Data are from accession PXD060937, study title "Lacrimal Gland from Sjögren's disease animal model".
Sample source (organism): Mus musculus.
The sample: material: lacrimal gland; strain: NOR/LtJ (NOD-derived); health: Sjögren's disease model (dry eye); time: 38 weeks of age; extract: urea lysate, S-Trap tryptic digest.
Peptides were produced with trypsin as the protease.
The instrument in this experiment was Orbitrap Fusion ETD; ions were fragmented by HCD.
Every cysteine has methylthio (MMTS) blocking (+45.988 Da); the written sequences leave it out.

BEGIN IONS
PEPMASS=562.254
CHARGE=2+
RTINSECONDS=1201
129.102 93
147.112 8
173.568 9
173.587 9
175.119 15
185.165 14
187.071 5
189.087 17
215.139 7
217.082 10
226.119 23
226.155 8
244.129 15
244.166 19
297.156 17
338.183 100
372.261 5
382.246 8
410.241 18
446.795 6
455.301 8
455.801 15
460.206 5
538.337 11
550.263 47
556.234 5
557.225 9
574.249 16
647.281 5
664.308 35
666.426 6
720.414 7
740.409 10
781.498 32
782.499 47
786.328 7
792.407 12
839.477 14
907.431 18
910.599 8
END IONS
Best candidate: SEDKNPDYR
Est. probability: 0.99
Modifications: none | Intensity explained: 44% | Cleavages seen: 6 of 8 | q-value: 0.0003 | Organism: Mus musculus
Ions assigned: 338.18 [y2]; 550.26 [y4]; 664.31 [y5]; 907.43 [y7]; 189.09 [a2]; 574.25 [b5]; 175.12 [y1]; 244.13 [int. DK]; 792.41 [y6]; 217.08 [b2]; 557.23 [b5-NH3]; 786.33 [b7]; 460.21 [b4]; 647.28 [y5-NH3]; 556.23 [b5-H2O]